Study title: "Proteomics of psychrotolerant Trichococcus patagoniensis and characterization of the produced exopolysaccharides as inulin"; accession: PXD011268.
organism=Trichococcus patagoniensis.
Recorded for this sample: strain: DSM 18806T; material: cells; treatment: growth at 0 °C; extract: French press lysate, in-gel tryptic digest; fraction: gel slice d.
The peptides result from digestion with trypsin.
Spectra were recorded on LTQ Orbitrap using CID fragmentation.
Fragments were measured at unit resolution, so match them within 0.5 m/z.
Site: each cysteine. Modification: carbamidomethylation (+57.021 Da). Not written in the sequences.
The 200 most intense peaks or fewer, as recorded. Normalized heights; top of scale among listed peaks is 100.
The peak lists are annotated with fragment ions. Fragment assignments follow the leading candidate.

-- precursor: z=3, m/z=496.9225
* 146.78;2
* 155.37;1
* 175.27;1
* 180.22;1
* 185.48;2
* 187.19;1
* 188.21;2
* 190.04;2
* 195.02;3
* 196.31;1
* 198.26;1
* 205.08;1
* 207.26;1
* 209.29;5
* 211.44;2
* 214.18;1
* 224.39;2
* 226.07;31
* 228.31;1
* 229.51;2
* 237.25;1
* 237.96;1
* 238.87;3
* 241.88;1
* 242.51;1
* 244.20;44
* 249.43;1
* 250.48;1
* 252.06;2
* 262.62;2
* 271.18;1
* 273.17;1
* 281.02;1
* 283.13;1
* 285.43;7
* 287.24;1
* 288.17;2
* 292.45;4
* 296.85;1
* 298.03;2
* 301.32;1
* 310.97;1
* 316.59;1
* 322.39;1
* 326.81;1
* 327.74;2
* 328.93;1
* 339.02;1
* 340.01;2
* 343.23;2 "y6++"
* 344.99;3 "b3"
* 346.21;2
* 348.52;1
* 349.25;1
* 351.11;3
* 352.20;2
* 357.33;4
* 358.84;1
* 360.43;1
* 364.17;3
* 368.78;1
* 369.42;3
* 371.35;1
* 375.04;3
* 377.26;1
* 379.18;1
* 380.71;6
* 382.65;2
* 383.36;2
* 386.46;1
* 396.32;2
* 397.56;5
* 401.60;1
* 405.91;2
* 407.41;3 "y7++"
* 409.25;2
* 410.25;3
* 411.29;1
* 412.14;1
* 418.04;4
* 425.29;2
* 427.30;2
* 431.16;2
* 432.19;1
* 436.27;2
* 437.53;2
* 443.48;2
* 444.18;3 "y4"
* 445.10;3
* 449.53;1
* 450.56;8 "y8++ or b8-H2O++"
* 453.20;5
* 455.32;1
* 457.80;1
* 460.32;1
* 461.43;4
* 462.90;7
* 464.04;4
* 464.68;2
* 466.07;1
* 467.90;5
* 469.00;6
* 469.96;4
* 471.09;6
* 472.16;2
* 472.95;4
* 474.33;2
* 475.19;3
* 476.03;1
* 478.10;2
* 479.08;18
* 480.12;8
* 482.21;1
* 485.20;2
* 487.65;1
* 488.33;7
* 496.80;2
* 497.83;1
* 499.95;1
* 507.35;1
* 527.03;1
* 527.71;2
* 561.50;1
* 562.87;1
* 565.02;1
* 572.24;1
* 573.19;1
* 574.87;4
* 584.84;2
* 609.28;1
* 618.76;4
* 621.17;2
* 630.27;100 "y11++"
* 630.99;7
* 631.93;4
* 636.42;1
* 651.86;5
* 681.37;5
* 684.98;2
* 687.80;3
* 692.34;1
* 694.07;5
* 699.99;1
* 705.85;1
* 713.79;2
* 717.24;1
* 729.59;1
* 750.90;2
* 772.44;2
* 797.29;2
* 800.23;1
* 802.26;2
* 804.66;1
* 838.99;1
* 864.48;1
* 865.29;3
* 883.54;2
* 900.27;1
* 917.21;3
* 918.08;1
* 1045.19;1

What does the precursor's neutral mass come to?
The expression (m/z − 1.00728) × 3 evaluates to 1487.746 Da.

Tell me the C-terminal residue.
Arginine (R)

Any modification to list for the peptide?
None to report.

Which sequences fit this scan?
TQDMLSQIKPGDR
Certainty: 98%

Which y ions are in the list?
y4, y6, y7 and y11.

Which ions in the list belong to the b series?
b3.

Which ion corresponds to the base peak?
That's y11++ at m/z 630.27, in other words the last 11 residues (DMLSQIKPGDR), charge 2+.

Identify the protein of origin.
Protein translocase subunit yajC (C8U37_1339, A0A2T5I810), residues 32 to 44.